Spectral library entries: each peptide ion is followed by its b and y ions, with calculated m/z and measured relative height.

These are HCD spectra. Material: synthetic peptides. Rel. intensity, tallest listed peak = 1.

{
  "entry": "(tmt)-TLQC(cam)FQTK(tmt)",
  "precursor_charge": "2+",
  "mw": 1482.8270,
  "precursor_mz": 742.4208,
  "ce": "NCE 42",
  "mz": [331.218,376.276,444.302,572.361,477.323,732.391,605.382,912.481,752.450,879.460,1007.518],
  "i": [1.000,0.540,0.500,0.480,0.440,0.250,0.200,0.190,0.170,0.110,0.110],
  "annotation": ["b1","y1","b2","b3","y2","b4","y3","y5","y4","b5","b6"]
}

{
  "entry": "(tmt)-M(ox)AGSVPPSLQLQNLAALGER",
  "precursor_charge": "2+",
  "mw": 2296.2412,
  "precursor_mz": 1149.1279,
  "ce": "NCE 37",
  "mz": [803.949,592.296,1606.891,691.365,175.119,377.206,663.380,616.341,545.304,361.183,474.267,843.468,505.264,971.527,1084.611,1509.838,729.425,1212.670,1325.754,448.243,972.502,755.423,1412.786,1705.960,304.162,788.417],
  "i": [1.000,0.977,0.930,0.860,0.465,0.442,0.442,0.326,0.279,0.256,0.256,0.233,0.209,0.209,0.209,0.209,0.186,0.140,0.140,0.116,0.093,0.070,0.070,0.070,0.047,0.047],
  "annotation": ["y15++","b4","y15","b5","y1","b1","y12++","y6","y5","y3","y4","y8","b3","y9","y10","y14","y7","y11","y12","b2","b8","y14++","y13","y16","y2","b6"]
}

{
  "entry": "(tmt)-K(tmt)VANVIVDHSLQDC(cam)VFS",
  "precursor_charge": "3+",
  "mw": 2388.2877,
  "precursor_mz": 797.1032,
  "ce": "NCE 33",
  "mz": [649.416,761.461,717.945,253.118,939.546,542.368,485.826,818.003,591.902,1019.561,436.292,882.033,1297.824,379.270,1069.096,970.645,1083.729,294.218,343.752,587.428,1182.797],
  "i": [1.000,0.553,0.447,0.362,0.319,0.298,0.255,0.234,0.213,0.213,0.170,0.149,0.149,0.106,0.085,0.064,0.064,0.043,0.043,0.043,0.043],
  "annotation": ["b8++","b10++","b9++","y2","b13++","b6++","b5++","b11++","b7++","b14++","b4++","b12++","b8","b3++","b15++","b5","b6","b1++","b2++","b1","b7"]
}

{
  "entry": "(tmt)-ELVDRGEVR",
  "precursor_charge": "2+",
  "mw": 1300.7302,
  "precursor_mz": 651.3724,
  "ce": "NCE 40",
  "mz": [175.119,274.187,686.392,359.213,472.297,460.251,616.353,1028.557,571.365,514.782,308.680,564.317,421.750,842.493,899.515,943.532,403.230,450.261],
  "i": [1.000,0.960,0.710,0.530,0.380,0.370,0.350,0.280,0.240,0.170,0.120,0.110,0.070,0.060,0.050,0.050,0.040,0.020],
  "annotation": ["y1","y2","b4","b1","b2","y4","y5","b7","b3","b7++","y5++","b8++","b5++","b5","b6","y8","y3","b6++"]
}

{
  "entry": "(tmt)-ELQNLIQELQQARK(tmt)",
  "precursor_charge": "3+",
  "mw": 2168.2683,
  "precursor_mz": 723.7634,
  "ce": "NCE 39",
  "mz": [359.213,714.398,486.811,827.482,376.276,472.297,600.355,940.567,906.039,785.467,849.497,671.904,615.362,728.446,1229.716,1197.668,859.531,897.507,1342.800,551.333,731.473,972.615,1101.658,430.269,1068.625,603.414,366.240,532.377,302.211,1310.752,266.692,1455.885,1438.810,1569.927],
  "i": [1.000,1.000,0.823,0.785,0.633,0.620,0.532,0.418,0.405,0.354,0.329,0.291,0.279,0.215,0.203,0.139,0.127,0.127,0.127,0.114,0.114,0.114,0.114,0.101,0.101,0.076,0.063,0.063,0.051,0.051,0.038,0.038,0.025,0.025],
  "annotation": ["b1","b4","y6++","b5","y1","b2","b3","b6","y13++","y11++","y12++","y9++","y8++","y10++","y8","b8","y5","b13++","y9","y7++","y4","y6","y7","y5++","b7","y3","y4++","y2","y3++","b9","y2++","y10","b10","y11"]
}

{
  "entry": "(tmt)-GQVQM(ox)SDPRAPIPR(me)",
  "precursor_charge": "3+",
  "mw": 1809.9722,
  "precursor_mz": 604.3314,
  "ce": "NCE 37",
  "mz": [410.761,991.472,567.361,415.250,496.324,514.319,189.135,642.377],
  "i": [1.000,0.050,0.040,0.030,0.030,0.030,0.020,0.020],
  "annotation": ["y7++","b7","y5","b2","y4","b3","y1","b4"]
}

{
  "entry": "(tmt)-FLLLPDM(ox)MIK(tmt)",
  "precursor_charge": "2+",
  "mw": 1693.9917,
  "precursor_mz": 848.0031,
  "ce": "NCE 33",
  "mz": [716.491,603.407,490.323,979.515,377.239,376.276,928.570,767.436,489.360,1092.599,620.400,1205.683,490.261,1318.768,1319.730,546.803,882.463,1075.606],
  "i": [1.000,0.920,0.500,0.420,0.360,0.330,0.160,0.120,0.100,0.090,0.050,0.050,0.030,0.030,0.030,0.020,0.020,0.010],
  "annotation": ["b4","b3","b2","y6","b1","y1","b6","y4","y2","y7","y3","y8","y6++","y9","b9","y7++","y5","b7"]
}

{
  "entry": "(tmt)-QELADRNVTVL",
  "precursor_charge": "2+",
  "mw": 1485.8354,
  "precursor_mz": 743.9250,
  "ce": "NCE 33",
  "mz": [678.378,628.843,701.430,786.419,487.271,358.229,578.320,471.764,528.785,600.355,671.393,1000.579,1129.621,887.495,231.170,816.457,1155.632,1256.680,132.102,332.218,942.521],
  "i": [1.000,0.830,0.520,0.490,0.310,0.290,0.230,0.220,0.190,0.150,0.150,0.150,0.140,0.110,0.100,0.060,0.030,0.030,0.020,0.020,0.020],
  "annotation": ["b10++","b9++","y6","b5","b2","b1","b8++","b6++","b7++","b3","b4","y9","y10","y8","y2","y7","b8","b9","y1","y3","b6"]
}

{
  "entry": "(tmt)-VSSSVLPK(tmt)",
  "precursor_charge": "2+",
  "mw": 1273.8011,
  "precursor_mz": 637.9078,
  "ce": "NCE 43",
  "mz": [473.328,590.335,689.403,329.239,376.276,503.303,802.487,416.271,586.413,685.481,946.577,772.513,859.545],
  "i": [1.000,0.560,0.340,0.260,0.250,0.170,0.150,0.130,0.110,0.020,0.020,0.010,0.010],
  "annotation": ["y2","b4","b5","b1","y1","b3","b6","b2","y3","y4","y7","y5","y6"]
}

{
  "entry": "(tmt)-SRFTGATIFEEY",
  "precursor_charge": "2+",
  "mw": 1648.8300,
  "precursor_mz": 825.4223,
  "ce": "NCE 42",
  "mz": [475.766,182.081,950.526,532.309,425.243,849.478,605.843,1063.610,473.303,670.364,778.441,317.202,1210.678,721.419,311.124,620.372,1339.721],
  "i": [1.000,0.610,0.600,0.470,0.240,0.210,0.190,0.180,0.170,0.100,0.100,0.080,0.040,0.030,0.020,0.020,0.020],
  "annotation": ["b7++","y1","b7","b8++","b6++","b6","b9++","b8","b2","b10++","b5","b1","b9","b4","y2","b3","b10"]
}

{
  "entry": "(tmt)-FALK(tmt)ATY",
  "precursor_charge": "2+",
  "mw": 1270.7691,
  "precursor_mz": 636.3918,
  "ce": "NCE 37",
  "mz": [448.276,377.239,561.360,459.812,895.545,495.331,711.424,545.855,824.508,182.081,283.129],
  "i": [1.000,0.880,0.750,0.730,0.650,0.590,0.520,0.480,0.350,0.050,0.040],
  "annotation": ["b2","b1","b3","b4++","y6","b5++","y4","b6++","y5","y1","y2"]
}

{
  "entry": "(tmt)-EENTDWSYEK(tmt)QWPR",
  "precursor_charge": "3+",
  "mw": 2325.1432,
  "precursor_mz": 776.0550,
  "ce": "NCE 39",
  "mz": [818.373,754.896,272.172,359.213,472.287,488.255,175.119,602.298,934.957,458.251,870.928,703.346,586.310,618.340,661.856,1076.523,1091.484,1322.705,1004.452,919.955,943.568,984.476,1072.610,536.809,1235.673,1383.590,862.933,812.409,1027.997],
  "i": [1.000,0.655,0.379,0.322,0.253,0.241,0.230,0.207,0.172,0.149,0.138,0.115,0.092,0.092,0.080,0.080,0.080,0.080,0.069,0.057,0.057,0.057,0.057,0.046,0.046,0.046,0.034,0.023,0.023],
  "annotation": ["b5","y9++","y2","b1","y5++","b2","y1","b3","b11++","y3","b10++","b4","y4","y7++","y8++","b13++","b7","y8","b6","y12++","y5","y13++","y6","y6++","y7","b9","y11++","y10++","b12++"]
}

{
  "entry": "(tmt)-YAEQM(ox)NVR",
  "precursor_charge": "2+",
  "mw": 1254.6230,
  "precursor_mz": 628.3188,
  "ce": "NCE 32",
  "mz": [175.119,593.313,721.372,393.234,863.404,464.271,982.450,663.324,1081.519,868.407,388.230,274.187,792.367,535.266],
  "i": [1.000,0.890,0.730,0.670,0.350,0.340,0.320,0.260,0.210,0.190,0.180,0.140,0.130,0.030],
  "annotation": ["y1","b3","b4","b1","y7","b2","b6","y5","b7","b5","y3","y2","y6","y4"]
}